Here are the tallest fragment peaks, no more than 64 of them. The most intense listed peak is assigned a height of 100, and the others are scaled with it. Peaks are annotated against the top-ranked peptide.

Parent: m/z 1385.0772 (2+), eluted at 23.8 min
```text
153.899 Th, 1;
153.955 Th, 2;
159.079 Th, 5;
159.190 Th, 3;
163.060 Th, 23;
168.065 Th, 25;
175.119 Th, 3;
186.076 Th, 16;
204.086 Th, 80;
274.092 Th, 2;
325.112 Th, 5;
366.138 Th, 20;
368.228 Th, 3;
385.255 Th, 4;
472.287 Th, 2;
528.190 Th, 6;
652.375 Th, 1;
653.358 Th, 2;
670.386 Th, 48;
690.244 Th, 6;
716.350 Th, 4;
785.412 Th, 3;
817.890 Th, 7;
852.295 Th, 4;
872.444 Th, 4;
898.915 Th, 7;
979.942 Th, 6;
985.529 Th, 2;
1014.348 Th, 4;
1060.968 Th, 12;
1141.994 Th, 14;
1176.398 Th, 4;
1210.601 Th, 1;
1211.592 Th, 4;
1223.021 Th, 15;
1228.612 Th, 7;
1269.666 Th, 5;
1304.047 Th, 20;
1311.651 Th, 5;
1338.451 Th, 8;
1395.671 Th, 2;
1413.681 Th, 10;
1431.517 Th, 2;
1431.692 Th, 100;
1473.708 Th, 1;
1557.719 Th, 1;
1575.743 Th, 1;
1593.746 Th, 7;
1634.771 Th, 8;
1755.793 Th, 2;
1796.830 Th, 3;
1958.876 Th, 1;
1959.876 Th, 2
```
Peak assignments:
175.119: y1
385.255: y3
472.287: y4
670.386: y6
785.412: y7
872.444: y8
985.529: y9
368.228: y3-NH3
652.375: y6-H2O
653.358: y6-NH3
168.065: oxonium HexNAc-2H2O
186.076: oxonium HexNAc-H2O
204.086: oxonium HexNAc
366.138: oxonium HexHexNAc
528.190: oxonium Hex2HexNAc
716.350: Y1²⁺
817.890: Y2²⁺
898.915: Y3²⁺
979.942: Y4²⁺
1060.968: Y5²⁺
1228.612: Y0
1431.692: Y1
1634.771: Y2
1796.830: Y3
1958.876: Y4
1959.876: Y4 isotope
Proposed peptide: EN[+1540.5285]ISDPTSPLR [good]
Chemical formula: C109H181N17O65 | Mass error: +0.7 ppm | Matched intensity: 70% | Measured neutral mass: 2768.140 Da

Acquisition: Protease used: trypsin. Ions fragmented via HCD.